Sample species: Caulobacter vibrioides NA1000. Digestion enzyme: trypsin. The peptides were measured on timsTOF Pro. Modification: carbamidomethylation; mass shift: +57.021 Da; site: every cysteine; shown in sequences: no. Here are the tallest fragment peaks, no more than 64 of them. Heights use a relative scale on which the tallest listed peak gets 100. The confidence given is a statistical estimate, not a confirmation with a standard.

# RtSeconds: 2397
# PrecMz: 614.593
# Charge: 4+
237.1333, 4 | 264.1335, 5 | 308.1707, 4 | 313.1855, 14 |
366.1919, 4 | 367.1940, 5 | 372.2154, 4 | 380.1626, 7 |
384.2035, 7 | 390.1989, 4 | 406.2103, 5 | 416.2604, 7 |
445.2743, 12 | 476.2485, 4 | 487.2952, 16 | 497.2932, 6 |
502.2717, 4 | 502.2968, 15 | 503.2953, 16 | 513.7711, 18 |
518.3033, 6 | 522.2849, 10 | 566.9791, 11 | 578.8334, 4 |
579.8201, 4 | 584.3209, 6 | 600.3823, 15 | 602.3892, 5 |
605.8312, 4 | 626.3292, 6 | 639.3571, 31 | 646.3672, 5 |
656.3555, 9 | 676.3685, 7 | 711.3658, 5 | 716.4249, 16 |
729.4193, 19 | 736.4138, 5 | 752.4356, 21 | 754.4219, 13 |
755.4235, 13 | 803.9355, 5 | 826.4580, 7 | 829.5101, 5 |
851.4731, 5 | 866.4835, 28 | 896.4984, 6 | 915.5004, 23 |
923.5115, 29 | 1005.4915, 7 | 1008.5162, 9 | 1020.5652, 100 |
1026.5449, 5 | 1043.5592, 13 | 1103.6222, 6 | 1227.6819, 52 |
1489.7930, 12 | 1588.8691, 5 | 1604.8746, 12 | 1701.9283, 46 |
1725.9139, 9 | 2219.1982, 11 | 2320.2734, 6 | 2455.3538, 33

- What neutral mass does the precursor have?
  2454.343 Da, which is the difference m/z − 1.00728 multiplied by 4.

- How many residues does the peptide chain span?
  23 residues in total.

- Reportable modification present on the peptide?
  No, none to report.

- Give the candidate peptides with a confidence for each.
  HVFLEKPPGVTVGEVHELAAVAR (prob. 99%)

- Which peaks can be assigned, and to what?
  416.2604 y4, 487.2952 y5 +A, 600.3823 y6 +L, 729.4193 y7 +E, 866.4835 y8 +H, 676.3685 y13^2, 1604.8746 y16 +PGV, 1701.9283 y17 +P, 915.5004 y18^2 +K, 2219.1982 y21 +FLE, 237.1333 b2 +HV, 384.2035 b3 +F, 497.2932 b4 +L, 626.3292 b5 +E, 754.4219 b6 +K, 851.4731 b7 +P, 1489.7930 y15-H2O, 366.1919 b3-H2O, 736.4138 b6-H2O, 2455.3538 p, 313.1855 int(AAVA), 390.1989 int(FLE)

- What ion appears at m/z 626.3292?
  It is b5 at m/z 626.3292: the first 5 residues (HVFLE), charge 1+.

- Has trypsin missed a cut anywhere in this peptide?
  Missed cleavages: none.

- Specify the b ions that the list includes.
  b2, b3, b4, b5, b6 and b7.